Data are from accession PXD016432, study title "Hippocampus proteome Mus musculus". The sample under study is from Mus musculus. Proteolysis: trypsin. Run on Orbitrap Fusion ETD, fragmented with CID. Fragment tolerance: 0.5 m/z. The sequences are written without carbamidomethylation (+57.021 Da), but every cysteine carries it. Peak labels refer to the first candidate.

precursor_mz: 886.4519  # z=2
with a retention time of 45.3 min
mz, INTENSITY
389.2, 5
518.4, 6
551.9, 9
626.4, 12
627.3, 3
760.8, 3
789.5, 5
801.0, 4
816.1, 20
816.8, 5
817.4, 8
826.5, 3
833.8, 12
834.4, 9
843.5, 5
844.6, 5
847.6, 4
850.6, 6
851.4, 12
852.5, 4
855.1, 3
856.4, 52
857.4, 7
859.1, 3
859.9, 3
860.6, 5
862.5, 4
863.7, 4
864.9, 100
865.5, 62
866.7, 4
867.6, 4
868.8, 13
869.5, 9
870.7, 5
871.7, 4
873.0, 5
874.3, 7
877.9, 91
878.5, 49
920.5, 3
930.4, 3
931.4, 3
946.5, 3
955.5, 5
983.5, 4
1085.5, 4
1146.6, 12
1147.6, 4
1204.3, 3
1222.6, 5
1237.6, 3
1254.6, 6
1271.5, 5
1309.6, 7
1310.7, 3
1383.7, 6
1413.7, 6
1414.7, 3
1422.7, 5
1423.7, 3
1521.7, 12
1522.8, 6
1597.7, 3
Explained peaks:
* 389.2 = y3 +TLR
* 518.4 = y4 +E
* 817.4 = y7 +GLE
* 946.5 = y8 +E
* 551.9 = y9^2 +R
* 801.0 = y14^2
* 826.5 = b7
* 955.5 = b8 +E
* 1254.6 = b11 +GLE
* 1383.7 = b12 +E
* 1597.7 = b14 +TL
* 1085.5 = y9-NH3
* 1271.5 = y11-NH3
* 1237.6 = b11-NH3
* 877.9 = prec-H2O^2
Top candidate: (carb)-QALQGEREGLEETLR (likely, 75%) / something unlisted (unlikely, 25%)
Neutral mass: 1770.889 Da